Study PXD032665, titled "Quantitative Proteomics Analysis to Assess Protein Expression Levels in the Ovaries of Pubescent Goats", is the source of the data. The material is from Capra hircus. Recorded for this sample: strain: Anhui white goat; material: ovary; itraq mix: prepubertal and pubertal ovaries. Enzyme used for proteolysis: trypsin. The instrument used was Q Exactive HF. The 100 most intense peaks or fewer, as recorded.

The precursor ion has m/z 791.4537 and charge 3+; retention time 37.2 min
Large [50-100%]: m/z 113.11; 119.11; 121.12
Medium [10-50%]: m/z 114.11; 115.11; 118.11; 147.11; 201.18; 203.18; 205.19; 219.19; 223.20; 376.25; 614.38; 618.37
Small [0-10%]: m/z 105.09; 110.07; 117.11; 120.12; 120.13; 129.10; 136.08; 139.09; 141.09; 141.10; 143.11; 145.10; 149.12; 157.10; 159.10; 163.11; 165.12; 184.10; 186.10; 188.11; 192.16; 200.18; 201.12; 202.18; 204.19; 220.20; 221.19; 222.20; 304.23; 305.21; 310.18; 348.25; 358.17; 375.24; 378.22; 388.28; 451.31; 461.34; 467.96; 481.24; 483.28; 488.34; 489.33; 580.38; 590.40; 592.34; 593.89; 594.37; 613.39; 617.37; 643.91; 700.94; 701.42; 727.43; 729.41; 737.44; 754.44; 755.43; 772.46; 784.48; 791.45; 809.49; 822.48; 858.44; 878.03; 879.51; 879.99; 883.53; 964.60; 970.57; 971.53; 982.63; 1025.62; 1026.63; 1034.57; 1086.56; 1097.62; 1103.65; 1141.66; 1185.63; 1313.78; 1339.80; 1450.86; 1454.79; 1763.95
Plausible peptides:
1. [iTRAQ8plex]-ALEHK[iTRAQ8plex]VDLEDYK[iTRAQ8plex]	high, 99%
Elemental formula: C86[13C]21H174N25[15N]3O31 | Theoretical neutral mass: 2371.3515 Da | Precursor mass error: -5.2 ppm | Bonds covered: 11 of 11 | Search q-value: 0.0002 | Neutral mass: 2371.339 Da | Residues whose order the peaks leave open: none
What each peak is:
y1	451.31
y2	614.38
y3	729.41
y4	858.44
y5	971.53
y6	1086.56
y7	1185.63
b1	376.25
b2	489.33
b3	618.37
b4	755.43
b4²⁺	378.22
b5²⁺	594.37
b6²⁺	643.91
b7²⁺	701.42
b9²⁺	822.48
b10²⁺	879.99
a1	348.25
a2	461.34
a4	727.43
prec³⁺	791.45
imm. H	110.07
imm. Y	136.08
reporter	113.11
reporter	114.11
reporter	115.11
reporter	117.11
reporter	118.11
reporter	119.11
reporter	120.12
reporter	121.12